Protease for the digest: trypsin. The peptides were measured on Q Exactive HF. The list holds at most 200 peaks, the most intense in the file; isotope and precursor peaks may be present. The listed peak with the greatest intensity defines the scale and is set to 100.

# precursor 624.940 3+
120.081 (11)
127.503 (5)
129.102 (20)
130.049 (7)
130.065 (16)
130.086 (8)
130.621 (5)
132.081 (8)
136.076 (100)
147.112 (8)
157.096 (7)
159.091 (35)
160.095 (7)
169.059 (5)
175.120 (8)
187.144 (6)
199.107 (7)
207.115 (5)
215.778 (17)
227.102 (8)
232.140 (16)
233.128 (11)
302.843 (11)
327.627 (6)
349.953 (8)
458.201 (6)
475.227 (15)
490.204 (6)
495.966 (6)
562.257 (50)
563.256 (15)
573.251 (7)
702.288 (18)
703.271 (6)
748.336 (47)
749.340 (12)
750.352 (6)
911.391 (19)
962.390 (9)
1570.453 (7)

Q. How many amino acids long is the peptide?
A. A total of 15 residues.

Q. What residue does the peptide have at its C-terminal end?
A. R, arginine.

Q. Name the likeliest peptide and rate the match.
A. KDAEEEPYYWSNEGR
Probability: 0.99

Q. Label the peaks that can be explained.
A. imm. Y at 136.076, imm. W at 159.091, imm. W 13C at 160.095, y1 at 175.120, b2-NH3 at 227.102, y2 at 232.140, y4-NH3 at 458.201, y4 at 475.227, y5 at 562.257, y5 13C at 563.256, b5 at 573.251, b6 at 702.288, y6 at 748.336, y6 13C at 749.340, y7 at 911.391

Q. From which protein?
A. Alpha-1,2-mannosidase family protein, putative (AFUA_1G10790, Q4WT26, Aspergillus fumigatus), residues 449 to 463; the same sequence is also encoded elsewhere (other genes: 1).

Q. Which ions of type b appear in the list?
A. b5 and b6.

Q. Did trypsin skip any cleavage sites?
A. 1 missed: after K1.

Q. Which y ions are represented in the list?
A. y1, y2, y4, y5, y6 and y7.